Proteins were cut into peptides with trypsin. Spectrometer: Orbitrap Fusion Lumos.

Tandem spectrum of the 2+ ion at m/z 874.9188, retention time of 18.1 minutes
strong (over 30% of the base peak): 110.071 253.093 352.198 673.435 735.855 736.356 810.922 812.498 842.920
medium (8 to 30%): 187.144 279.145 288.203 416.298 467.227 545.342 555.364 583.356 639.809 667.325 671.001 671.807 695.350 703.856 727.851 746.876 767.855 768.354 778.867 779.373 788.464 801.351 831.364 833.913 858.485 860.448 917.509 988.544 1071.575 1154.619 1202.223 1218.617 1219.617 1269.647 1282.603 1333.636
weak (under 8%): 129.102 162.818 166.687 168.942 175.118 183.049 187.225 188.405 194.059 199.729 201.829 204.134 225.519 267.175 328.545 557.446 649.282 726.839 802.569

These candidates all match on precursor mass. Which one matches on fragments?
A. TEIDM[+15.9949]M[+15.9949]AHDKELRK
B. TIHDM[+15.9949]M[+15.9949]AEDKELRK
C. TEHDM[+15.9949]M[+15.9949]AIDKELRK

Answer: B (TIHDM[+15.9949]M[+15.9949]AEDKELRK). Matched fragment ions of the b and y series: 4 for A, 10 for B and 4 for C.

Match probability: 0.99
Peak annotations: 110.071 is imm H; 129.102 is y1-H2O; 187.144 is a2; 352.198 is b3; 416.298 is y3; 467.227 is b4; 545.342 is y4; 673.435 is y5; 735.855 is y12-CH4SO^2; 736.356 is y12-CH4SO^2+i; 767.855 is y12^2; 768.354 is y12^2+i; 788.464 is y6; 842.920 is prec-CH4SO^2; 917.509 is y7; 988.544 is y8; 1071.575 is y9-CH4SO; 1218.617 is y10-CH4SO; 1219.617 is y10-CH4SO+i; 1282.603 is y10; 1333.636 is y11-CH4SO